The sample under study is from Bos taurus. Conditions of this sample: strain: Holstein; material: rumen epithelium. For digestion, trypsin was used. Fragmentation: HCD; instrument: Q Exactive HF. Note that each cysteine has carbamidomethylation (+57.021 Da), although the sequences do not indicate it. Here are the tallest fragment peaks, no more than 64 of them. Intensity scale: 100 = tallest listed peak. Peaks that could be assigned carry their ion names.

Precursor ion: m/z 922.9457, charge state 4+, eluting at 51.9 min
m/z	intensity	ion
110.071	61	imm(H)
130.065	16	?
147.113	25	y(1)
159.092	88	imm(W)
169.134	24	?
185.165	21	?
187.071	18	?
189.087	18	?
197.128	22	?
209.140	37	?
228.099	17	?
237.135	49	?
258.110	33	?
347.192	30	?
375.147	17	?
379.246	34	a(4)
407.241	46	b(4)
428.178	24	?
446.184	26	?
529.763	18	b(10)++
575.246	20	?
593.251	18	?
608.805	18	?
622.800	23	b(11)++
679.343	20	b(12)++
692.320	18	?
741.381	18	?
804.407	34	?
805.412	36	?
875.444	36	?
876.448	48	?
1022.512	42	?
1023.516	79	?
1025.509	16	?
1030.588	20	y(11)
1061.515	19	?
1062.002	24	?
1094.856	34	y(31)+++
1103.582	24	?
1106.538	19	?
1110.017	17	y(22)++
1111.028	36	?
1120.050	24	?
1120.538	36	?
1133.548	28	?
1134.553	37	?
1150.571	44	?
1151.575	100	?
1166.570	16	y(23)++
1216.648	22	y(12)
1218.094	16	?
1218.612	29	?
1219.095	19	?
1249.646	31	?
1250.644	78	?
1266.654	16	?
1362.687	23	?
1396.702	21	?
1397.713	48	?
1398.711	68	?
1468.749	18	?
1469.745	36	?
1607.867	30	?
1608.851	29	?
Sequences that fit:
1. LGVHPLSCHGWILGEHGDSSVPVWSGVNVAGVSLK plus a calcium ion in place of two protons (+37.947 Da), site not determined 40%
Precursor neutral mass: 3687.754 Da